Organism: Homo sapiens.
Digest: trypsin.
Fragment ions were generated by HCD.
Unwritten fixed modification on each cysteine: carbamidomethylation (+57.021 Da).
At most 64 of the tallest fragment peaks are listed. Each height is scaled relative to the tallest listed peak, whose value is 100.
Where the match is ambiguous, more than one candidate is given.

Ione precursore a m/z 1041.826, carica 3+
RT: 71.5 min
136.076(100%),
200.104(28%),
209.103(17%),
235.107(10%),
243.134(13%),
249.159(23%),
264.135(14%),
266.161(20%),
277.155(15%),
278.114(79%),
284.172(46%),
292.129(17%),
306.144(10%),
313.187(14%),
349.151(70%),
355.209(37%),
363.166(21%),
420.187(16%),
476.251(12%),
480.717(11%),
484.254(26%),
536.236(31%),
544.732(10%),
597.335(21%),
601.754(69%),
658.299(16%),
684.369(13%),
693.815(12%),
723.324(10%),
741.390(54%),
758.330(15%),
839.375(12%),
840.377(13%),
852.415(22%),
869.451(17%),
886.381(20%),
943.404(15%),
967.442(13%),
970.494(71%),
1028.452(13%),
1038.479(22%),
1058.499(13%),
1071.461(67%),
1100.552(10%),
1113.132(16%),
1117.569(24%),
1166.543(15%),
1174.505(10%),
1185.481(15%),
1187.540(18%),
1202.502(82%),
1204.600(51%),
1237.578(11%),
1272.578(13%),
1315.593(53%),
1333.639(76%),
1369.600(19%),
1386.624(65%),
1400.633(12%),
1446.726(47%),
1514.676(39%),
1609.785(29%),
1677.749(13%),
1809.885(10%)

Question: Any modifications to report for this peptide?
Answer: Yes, it is modified: carbamylation on the N-terminus.

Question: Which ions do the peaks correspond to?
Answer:
284.172	y2 +HK
355.209	y3 +A
484.254	y4 +E
597.335	y5 +I
684.369	y6 +S
741.390	y7 +G
869.451	y8 +Q
970.494	y9 +T
1117.569	y10 +F
1204.600	y11 +S
1333.639	y12 +E
1446.726	y13 +I
1609.785	y14 +Y
278.114	b2 +(+43.01)-AY
349.151	b3 +A
420.187	b4 +A
758.330	b7 +NSH
886.381	b8 +Q
943.404	b9 +G
1071.461	b10 +Q
536.236	b10^2+
1202.502	b11 +M
601.754	b11^2+
1315.593	b12 +L
658.299	b12^2+
1386.624	b13 +A
693.815	b13^2+
1514.676	b14 +Q
1677.749	b15 +Y
839.375	b15^2+
266.161	y2-H2O
852.415	y8-NH3
1185.481	b11-NH3
1369.600	b13-NH3
1174.505	a11
200.104	internal-AQ
209.103	internal-AH
235.107	internal-YA
243.134	internal-IE
249.159	internal-YI-CO
264.135	internal-QY-CO
277.155	internal-YI
292.129	internal-QY
306.144	internal-YAA
313.187	internal-LAQ
363.166	internal-AQY
476.251	internal-LAQY
136.076	imm(Y)

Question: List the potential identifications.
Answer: (+43.01)-AYAANSHQGQMLAQYIESFTQGSIEAHK (prob. 0.99)

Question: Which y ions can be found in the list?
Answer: y2, y3, y4, y5, y6, y7, y8, y9, y10, y11, y12, y13 and y14.